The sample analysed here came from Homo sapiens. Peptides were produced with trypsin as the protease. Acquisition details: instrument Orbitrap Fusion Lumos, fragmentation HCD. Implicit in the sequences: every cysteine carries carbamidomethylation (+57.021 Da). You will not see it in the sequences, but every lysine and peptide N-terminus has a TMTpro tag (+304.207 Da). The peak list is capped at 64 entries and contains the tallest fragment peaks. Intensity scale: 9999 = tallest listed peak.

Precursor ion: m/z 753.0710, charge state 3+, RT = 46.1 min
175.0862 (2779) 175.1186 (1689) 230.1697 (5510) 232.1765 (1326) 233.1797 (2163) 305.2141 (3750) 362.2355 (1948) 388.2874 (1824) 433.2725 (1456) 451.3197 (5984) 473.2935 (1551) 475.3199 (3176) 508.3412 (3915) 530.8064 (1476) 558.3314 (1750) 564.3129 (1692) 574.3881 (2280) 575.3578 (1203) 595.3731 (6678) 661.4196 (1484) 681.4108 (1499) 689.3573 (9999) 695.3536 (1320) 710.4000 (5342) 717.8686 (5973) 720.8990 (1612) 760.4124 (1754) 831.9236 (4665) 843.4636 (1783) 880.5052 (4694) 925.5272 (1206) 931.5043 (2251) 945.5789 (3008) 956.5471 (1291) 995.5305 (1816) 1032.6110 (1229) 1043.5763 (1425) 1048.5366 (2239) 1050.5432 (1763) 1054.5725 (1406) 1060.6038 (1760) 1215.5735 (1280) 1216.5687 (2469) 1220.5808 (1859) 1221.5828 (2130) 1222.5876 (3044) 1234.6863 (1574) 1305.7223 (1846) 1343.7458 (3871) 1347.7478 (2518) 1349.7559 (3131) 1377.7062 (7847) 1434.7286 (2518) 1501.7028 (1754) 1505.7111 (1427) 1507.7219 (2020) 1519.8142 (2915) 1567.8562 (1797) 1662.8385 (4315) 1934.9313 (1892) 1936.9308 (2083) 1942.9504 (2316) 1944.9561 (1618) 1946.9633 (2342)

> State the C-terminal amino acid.
Lysine (K)

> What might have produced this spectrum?
NRPTSISW[+15.9949]DGLDSGK [90%]

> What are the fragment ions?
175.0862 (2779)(none) 175.1186 (1689)(none) 230.1697 (5510)(none) 232.1765 (1326)(none) 233.1797 (2163)(none) 305.2141 (3750)(whole tag) 362.2355 (1948)(none) 388.2874 (1824)(none) 433.2725 (1456)(none) 451.3197 (5984)(y_1) 473.2935 (1551)(none) 475.3199 (3176)(none) 508.3412 (3915)(y_2) 530.8064 (1476)(b_7++) 558.3314 (1750)(b_2-NH3) 564.3129 (1692)(none) 574.3881 (2280)(none) 575.3578 (1203)(b_2) 595.3731 (6678)(y_3) 661.4196 (1484)(none) 681.4108 (1499)(none) 689.3573 (9999)(b_9++) 695.3536 (1320)(none) 710.4000 (5342)(y_4) 717.8686 (5973)(b_10++) 720.8990 (1612)(none) 760.4124 (1754)(none) 831.9236 (4665)(b_12++) 843.4636 (1783)(b_5-NH3) 880.5052 (4694)(y_6) 925.5272 (1206)(none) 931.5043 (2251)(none) 945.5789 (3008)(none) 956.5471 (1291)(b_6-NH3) 995.5305 (1816)(y_7) 1032.6110 (1229)(a_7) 1043.5763 (1425)(b_7-NH3) 1048.5366 (2239)(none) 1050.5432 (1763)(none) 1054.5725 (1406)(none) 1060.6038 (1760)(b_7) 1215.5735 (1280)(none) 1216.5687 (2469)(none) 1220.5808 (1859)(none) 1221.5828 (2130)(none) 1222.5876 (3044)(none) 1234.6863 (1574)(none) 1305.7223 (1846)(none) 1343.7458 (3871)(none) 1347.7478 (2518)(none) 1349.7559 (3131)(none) 1377.7062 (7847)(b_9) 1434.7286 (2518)(b_10) 1501.7028 (1754)(none) 1505.7111 (1427)(none) 1507.7219 (2020)(none) 1519.8142 (2915)(none) 1567.8562 (1797)(none) 1662.8385 (4315)(b_12) 1934.9313 (1892)(none) 1936.9308 (2083)(none) 1942.9504 (2316)(none) 1944.9561 (1618)(none) 1946.9633 (2342)(none)

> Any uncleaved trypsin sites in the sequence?
None.